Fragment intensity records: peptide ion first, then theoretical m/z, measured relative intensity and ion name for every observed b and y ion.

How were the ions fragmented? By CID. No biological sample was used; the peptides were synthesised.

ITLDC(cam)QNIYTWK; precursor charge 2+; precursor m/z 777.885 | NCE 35
328.223	11	b3
333.192	151	y2
434.240	366	y3
443.250	116	b4
476.748	8	y7++
556.763	113	y8++
597.303	791	y4
603.281	48	b5
614.277	47	y9++
670.819	999	y10++
710.387	119	y5
721.343	355	y11++
731.339	76	b6
824.430	242	y6
845.382	75	b7
952.489	191	y7
958.466	266	b8
1112.519	372	y8
1121.530	184	b9
1222.577	70	b10
1227.546	466	y9
1340.630	189	y10
1408.657	92	b11
1441.678	17	y11

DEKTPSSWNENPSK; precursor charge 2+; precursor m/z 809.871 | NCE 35
234.145	1	y2
245.077	2	b2
331.198	50	y3
373.172	69	b3
437.706	1	y7++
445.241	46	y4
466.211	1	b8++
474.219	233	b4
481.222	1	y8++
523.233	1	b9++
524.738	1	y9++
571.272	4	b5
573.265	26	y10++
574.283	15	y5
623.789	48	y11++
658.304	9	b6
687.836	262	y12++
688.326	262	y6
693.302	3	b12++
736.818	9	b13++
745.336	26	b7
752.357	496	y13++
874.405	36	y7
931.416	15	b8
961.437	47	y8
1045.458	9	b9
1048.469	32	y9
1145.522	999	y10
1174.501	40	b10
1246.570	252	y11
1288.544	51	b11
1374.665	3	y12
1385.597	1	b12
1472.629	8	b13

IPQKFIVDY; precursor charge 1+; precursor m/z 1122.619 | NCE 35
339.203	11	b3
396.177	4	y3
467.298	91	b4
509.261	3	y4
614.366	193	b5
656.329	8	y5
727.450	500	b6
784.424	153	y6
826.519	972	b7
912.483	56	y7
941.545	999	b8
1009.535	99	y8

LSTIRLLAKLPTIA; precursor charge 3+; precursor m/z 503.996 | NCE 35
201.123	50	b2
203.139	26	y2
286.182	3	b5++
302.171	3	b3
304.187	2	y3
342.724	11	b6++
357.231	7	y7++
399.266	87	b7++
401.239	26	y4
413.773	14	y8++
415.255	9	b4
434.784	22	b8++
470.315	4	y9++
514.324	10	y5
548.366	21	y10++
555.374	42	b10++
571.356	18	b5
603.900	12	b11++
604.908	57	y11++
642.419	25	y6
654.424	555	b12++
655.432	483	y12++
684.440	24	b6
698.948	217	y13++
710.966	999	b13++
713.456	125	y7
797.524	28	b7
826.540	4	y8
868.561	51	b8
939.624	3	y9
996.656	1	b9
1109.740	1	b10

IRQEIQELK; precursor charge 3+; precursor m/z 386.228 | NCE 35
147.113	38	y1
195.123	1	y3++
199.629	12	b3++
259.153	76	y4++
260.197	137	y2
264.150	148	b4++
270.192	50	b2
315.695	55	y5++
320.692	387	b5++
380.216	8	y6++
389.239	10	y3
398.251	31	b3
444.245	37	y7++
449.243	89	b7++
505.785	26	b8++
517.298	999	y4
522.296	117	y8++
527.294	492	b4
630.382	61	y5
640.378	73	b5
759.425	4	y6
768.436	7	b6
887.483	1	y7
897.479	7	b7

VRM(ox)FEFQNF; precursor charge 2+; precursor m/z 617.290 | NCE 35
256.177	55	b2
275.644	1	b4++
280.129	334	y2
340.165	2	b5++
403.212	43	b3
408.188	131	y3
413.699	35	b6++
477.729	212	b7++
534.750	999	b8++
550.281	171	b4
555.256	340	y4
567.755	16	y8++
679.323	670	b5
684.299	47	y5
826.392	452	b6
831.367	27	y6
954.450	859	b7
978.403	53	y7
1068.493	64	b8
1134.504	2	y8

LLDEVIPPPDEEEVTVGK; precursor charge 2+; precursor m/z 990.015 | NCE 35
303.203	1	y3
342.202	23	b3
404.250	5	y4
471.245	14	b4
503.240	3	y9++
503.319	3	y5
551.767	5	y10++
570.313	150	b5
632.361	2	y6
648.820	31	y12++
683.397	243	b6
705.362	13	y13++
754.896	1	y14++
761.404	1	y7
780.450	16	b7
819.417	1	y15++
877.503	2	b8
890.447	7	y8
974.556	1	b9
1005.474	1	y9
1089.583	2	b10
1102.526	11	y10
1199.579	41	y11
1218.625	1	b11
1296.632	999	y12
1347.668	1	b12
1409.716	59	y13
1476.710	2	b13
1508.784	5	y14
1575.779	7	b14
1637.827	1	y15
1676.827	2	b15
1752.854	1	y16
1775.895	8	b16
1832.916	1	b17

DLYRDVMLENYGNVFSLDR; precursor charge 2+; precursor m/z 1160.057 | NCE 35
392.182	14	b3
403.230	55	y3
490.262	100	y4
548.283	339	b4
568.276	52	b9++
625.298	43	b10++
637.330	221	y5
657.310	32	y11++
663.310	756	b5
706.829	32	b11++
735.340	60	b12++
736.399	484	y6
762.378	265	b6
779.372	75	y13++
792.362	66	b13++
850.442	148	y7
886.420	91	y15++
893.419	293	b7
907.463	435	y8
915.430	68	b15++
964.470	251	y16++
1006.503	348	b8
1015.488	105	b17++
1046.002	126	y17++
1070.526	359	y9
1073.001	203	b18++
1135.545	806	b9
1184.569	999	y10
1249.588	212	b10
1313.612	395	y11
1412.651	256	b11
1426.696	328	y12
1469.673	103	b12
1557.737	364	y13
1583.716	160	b13
1656.805	679	y14
1682.784	142	b14
1771.832	212	y15
1829.853	111	b15
1916.885	52	b16

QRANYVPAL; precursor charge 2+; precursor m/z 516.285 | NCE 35
203.139	13	y2
285.167	4	b2
300.192	779	y3
317.159	1	b5++
356.204	3	b3
366.693	26	b6++
399.260	46	y4
415.219	69	b7++
450.738	155	b8++
452.256	2	y8++
470.247	8	b4
562.324	3	y5
633.310	49	b5
676.366	1	y6
732.379	999	b6
747.404	3	y7
829.432	1	b7
900.469	18	b8
903.505	1	y8

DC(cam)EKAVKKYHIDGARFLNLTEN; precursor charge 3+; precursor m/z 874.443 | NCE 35
262.103	23	y2
267.105	5	b4++
276.065	28	b2
302.623	2	b5++
352.158	8	b6++
363.151	45	y3
405.107	94	b3
416.205	2	b7++
476.235	32	y4
480.253	18	b8++
503.769	22	y8++
533.202	240	b4
539.288	28	y9++
561.784	42	b9++
590.278	39	y5
604.240	102	b5
625.312	46	y11++
630.314	294	b10++
681.854	32	y12++
686.856	364	b11++
703.308	196	b6
703.362	196	y6
744.369	999	b12++
750.384	166	y13++
772.880	292	b13++
808.398	456	b14++
831.915	236	y14++
850.430	89	y7
886.449	102	b15++
895.963	87	y15++
959.498	315	b8
959.983	315	b16++
960.010	315	y16++
1006.532	52	y8
1009.545	155	y17++
1016.525	422	b17++
1045.063	149	y18++
1073.547	423	b18++
1077.569	43	y9
1122.561	202	b9
1130.089	844	b19++
1134.590	393	y10
1173.632	89	y20++
1180.613	548	b20++
1245.134	469	b21++
1249.617	229	y11
1253.647	14	y21++
1259.620	37	b10
1362.701	123	y12
1372.704	28	b11
1487.731	38	b12
1499.760	23	y13
1544.753	3	b13
1615.790	1	b14
1662.823	14	y14
1790.918	1	y15

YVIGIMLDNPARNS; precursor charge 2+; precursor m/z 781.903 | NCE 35
220.093	6	y2
263.139	103	b2
376.194	190	y3
376.223	190	b3
387.180	9	y7++
433.245	240	b4
447.231	68	y4
509.243	8	y9++
544.284	554	y5
546.329	306	b5
594.296	17	y11++
650.838	320	y12++
658.327	558	y6
672.361	275	b12++
677.369	408	b6
700.372	31	y13++
729.382	728	b13++
773.354	538	y7
790.453	111	b7
886.438	509	y8
905.480	281	b8
1017.478	999	y9
1019.523	365	b9
1116.576	23	b10
1130.562	114	y10
1187.584	499	y11
1187.613	499	b11
1300.668	152	y12
1343.714	442	b12
1457.757	1	b13

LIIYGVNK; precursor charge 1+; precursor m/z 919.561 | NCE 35
261.156	41	y2
340.259	66	b3
360.224	85	y3
417.246	409	y4
503.323	57	b4
560.344	177	b5
580.309	999	y5
659.413	399	b6
693.393	916	y6
773.456	122	b7
806.477	39	y7